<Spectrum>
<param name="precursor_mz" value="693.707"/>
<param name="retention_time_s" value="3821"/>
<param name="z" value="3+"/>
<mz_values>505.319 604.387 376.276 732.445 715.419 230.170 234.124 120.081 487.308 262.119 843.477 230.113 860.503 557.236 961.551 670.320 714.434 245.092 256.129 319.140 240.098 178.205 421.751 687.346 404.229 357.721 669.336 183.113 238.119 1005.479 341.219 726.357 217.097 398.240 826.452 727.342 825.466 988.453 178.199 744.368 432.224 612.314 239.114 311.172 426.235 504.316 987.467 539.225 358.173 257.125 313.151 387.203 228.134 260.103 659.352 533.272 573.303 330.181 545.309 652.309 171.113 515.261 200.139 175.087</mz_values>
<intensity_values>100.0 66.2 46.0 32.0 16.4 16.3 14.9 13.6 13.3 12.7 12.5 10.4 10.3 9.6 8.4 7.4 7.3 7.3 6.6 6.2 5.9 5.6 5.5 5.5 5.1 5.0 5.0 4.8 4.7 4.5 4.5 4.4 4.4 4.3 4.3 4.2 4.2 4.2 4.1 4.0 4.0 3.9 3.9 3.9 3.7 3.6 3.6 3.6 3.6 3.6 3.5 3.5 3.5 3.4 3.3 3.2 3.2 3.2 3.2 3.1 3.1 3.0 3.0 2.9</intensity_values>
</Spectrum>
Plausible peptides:
1) NFGPTGIGFGGLTQQVEK(+229.16) (99%)
Chemical formula: C91[13C]4H148N23[15N]O28
Intensity explained: 84%
Source protein: Cysteine and glycine-rich protein 3 (Csrp3, P50462)
Position in protein: 175-192
Protein's organism: Mus musculus
Stretches of unproven order: N1-F2, P4-I7, F9-G11
Fragment annotation:
505.319: y2
604.387: y3
376.276: y1
732.445: y4
715.419: y4-NH3
230.170: whole tag
234.124: a2
120.081: imm F
487.308: y2-H2O
262.119: b2
843.477: y5-NH3
230.113: int TQ
860.503: y5
557.236: b6-NH3
961.551: y6
670.320: b7-NH3
714.434: y4-H2O
245.092: b2-NH3
256.129: int GPT
319.140: b3
421.751: y5-H2O++
687.346: b7
357.721: y4-H2O++
669.336: b7-H2O
238.119: int GPT-H2O
1005.479: b11
726.357: b8-H2O
727.342: b8-NH3
988.453: b11-NH3
744.368: b8
426.235: int PTGIG
987.467: b11-H2O
358.173: int TQQ
257.125: int QQ
313.151: int GPTG
228.134: int QV
659.352: a7
573.303: int PTGIGF
171.113: int GI
200.139: int QV-CO

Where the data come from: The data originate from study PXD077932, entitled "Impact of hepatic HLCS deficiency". Sample: Mus musculus. Recorded for this sample: run type: fraction series; material: liver; genotype: Hlcs floxed; time: 24 h fasted; tmt mix: eGFP-injected control and iCre-injected Hlcs liver knockout; fraction: 3. Proteins were cut into peptides with trypsin. Acquisition details: instrument Orbitrap Fusion Lumos, fragmentation HCD.